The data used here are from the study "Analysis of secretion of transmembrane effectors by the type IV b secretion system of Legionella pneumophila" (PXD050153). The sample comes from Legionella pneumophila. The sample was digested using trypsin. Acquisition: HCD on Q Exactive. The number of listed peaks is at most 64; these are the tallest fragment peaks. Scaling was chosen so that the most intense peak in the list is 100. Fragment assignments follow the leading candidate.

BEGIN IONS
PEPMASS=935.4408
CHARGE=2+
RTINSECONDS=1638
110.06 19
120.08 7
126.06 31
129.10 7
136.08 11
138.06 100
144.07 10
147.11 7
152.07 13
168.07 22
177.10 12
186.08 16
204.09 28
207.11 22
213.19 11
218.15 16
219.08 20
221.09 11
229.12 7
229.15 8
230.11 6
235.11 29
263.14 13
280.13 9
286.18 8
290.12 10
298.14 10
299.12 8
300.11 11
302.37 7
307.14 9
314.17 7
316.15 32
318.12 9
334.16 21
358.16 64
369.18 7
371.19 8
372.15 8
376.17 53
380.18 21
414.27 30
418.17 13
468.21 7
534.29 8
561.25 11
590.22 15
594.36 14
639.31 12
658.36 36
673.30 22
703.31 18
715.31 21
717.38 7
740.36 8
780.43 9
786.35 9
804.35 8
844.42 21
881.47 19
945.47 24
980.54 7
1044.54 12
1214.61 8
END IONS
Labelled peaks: 147.11 = y1 +K, 218.15 = y2 +A, 414.27 = y4 +PV, 658.36 = y6 +PM(ox), 844.42 = y8 +GE, 945.47 = y9 +T, 1044.54 = y10 +V, 235.11 = b2 +SF, 129.10 = y1-H2O, 594.36 = y6-CH4SO, 780.43 = y8-CH4SO, 881.47 = y9-CH4SO, 980.54 = y10-CH4SO, 1214.61 = y12-CH4SO, 207.11 = a2, 120.08 = immonium F
Putative peptide: SFIDESM(ox)VTGEPM(ox)PVAK
Match confidence: 90%
Mods: oxidation on M7 and oxidation on M13; Monoisotopic mass: 1868.8536 Da; Share of listed intensity explained: 25%; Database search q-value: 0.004; Order taken from the database: S1-F2, I3-M7, G10-E11, P12-M13, P14-V15